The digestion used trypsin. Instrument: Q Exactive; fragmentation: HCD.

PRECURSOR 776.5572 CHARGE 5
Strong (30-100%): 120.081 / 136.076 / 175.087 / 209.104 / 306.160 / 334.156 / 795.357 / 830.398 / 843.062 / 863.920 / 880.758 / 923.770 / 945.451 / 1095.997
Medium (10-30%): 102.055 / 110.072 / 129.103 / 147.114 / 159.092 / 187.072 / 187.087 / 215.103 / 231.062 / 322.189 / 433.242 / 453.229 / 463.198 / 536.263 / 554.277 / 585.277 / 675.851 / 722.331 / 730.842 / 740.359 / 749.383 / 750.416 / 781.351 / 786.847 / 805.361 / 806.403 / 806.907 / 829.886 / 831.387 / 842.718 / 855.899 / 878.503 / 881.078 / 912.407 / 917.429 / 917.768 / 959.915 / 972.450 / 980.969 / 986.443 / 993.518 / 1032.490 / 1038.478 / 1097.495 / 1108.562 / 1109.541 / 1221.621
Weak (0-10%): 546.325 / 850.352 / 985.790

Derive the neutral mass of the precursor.
3877.750 Da; that is (m/z − 1.00728) times 5.

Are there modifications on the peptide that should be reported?
Nope.

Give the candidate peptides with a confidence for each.
HALMTWGDKFSGEEVDDAYDNFEIDDKGFINTAK
Confidence: 0.99

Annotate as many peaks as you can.
y1 (147.114), y4 (433.242), y5 (546.325), y7 (750.416), y8 (878.503), y10 (1108.562), y12^2+ (675.851), y13^2+ (749.383), y14^2+ (806.403), y15^2+ (863.920), y16^2+ (945.451), y17^2+ (980.969), y18^2+ (1038.478), y19^2+ (1095.997), b2 (209.104), b3 (322.189), b4 (453.229), b5 (554.277), b6 (740.359), b8 (912.407), b13^2+ (730.842), b14^2+ (795.357), b17^2+ (959.915), y1-H2O (129.103), y17-NH3^2+ (972.450), b5-H2O (536.263), b10-H2O^2+ (585.277), b14-NH3^2+ (786.847), b18-H2O^2+ (986.443), internal-GE (187.072), internal-VD (215.103), internal-DD (231.062), immonium E (102.055), immonium H (110.072), immonium F (120.081), immonium Y (136.076), immonium W (159.092), y14^2+ isotope (806.907)

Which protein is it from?
Putative Per a 8 allergen variant (A0A2P0XIZ1), residues 155 to 188; the same sequence is also encoded elsewhere (other genes: 2).

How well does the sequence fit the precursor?
Theory gives m/z 776.5556; the error is then +2.0 ppm.

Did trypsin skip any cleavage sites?
It contains 2, located after K9 and K27.

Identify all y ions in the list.
y1, y4, y5, y7, y8, y10, y12, y13, y14, y15, y16, y17, y18 and y19.